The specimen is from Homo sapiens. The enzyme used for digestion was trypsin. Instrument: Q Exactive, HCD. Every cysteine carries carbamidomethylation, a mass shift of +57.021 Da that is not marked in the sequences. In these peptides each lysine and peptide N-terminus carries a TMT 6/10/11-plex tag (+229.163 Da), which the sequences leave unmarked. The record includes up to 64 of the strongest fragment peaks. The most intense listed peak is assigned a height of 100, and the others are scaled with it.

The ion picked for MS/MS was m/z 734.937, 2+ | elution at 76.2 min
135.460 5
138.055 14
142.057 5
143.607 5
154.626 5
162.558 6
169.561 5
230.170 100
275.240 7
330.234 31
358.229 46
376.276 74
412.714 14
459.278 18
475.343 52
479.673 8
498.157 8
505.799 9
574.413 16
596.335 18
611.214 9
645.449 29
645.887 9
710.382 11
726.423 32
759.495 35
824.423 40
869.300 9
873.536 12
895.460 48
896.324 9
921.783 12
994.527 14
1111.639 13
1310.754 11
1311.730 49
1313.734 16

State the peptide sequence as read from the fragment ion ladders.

Precursor: m/z 734.937; charge: 2+; neutral mass: 1467.859 Da.

y-ion series, C-terminus onward, starting at 19.018 (water plus a proton):
y1 376.276: +357.258 = K(+229.16)
y2 475.343: +99.067 = V
y3 574.413: +99.070 = V
y4 645.449: +71.036 = A
y5 759.495: +114.046 = N
y6 873.536: +114.041 = N
y8 1111.639: +238.103 = possibly H + T
From the last y ion up to MH+: 357.23 = Q with the terminal +229.16

Series: b; read from: N-terminus; start: a proton (1.007):
b1 358.229: +357.222 = Q with the terminal +229.16
b2 459.278: +101.049 = T
b3 596.335: +137.057 = H
b4 710.382: +114.047 = N
b5 824.423: +114.041 = N
b6 895.460: +71.037 = A
b7 994.527: +99.067 = V
Whole peptide (MH+, less water) minus the last b ion: 456.33 = possibly K(+229.16) + V

Result: QTHNNAVVK, 1467.856 Da (calculated).

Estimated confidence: 99%
Explained peaks: 230.170 intact tag; 330.234 a1; 358.229 b1; 376.276 y1; 412.714 b5++; 459.278 b2; 475.343 y2; 505.799 y7++; 574.413 y3; 596.335 b3; 645.449 y4; 710.382 b4; 726.423 parent-NH3++; 759.495 y5; 824.423 b5; 873.536 y6; 895.460 b6; 994.527 b7; 1111.639 y8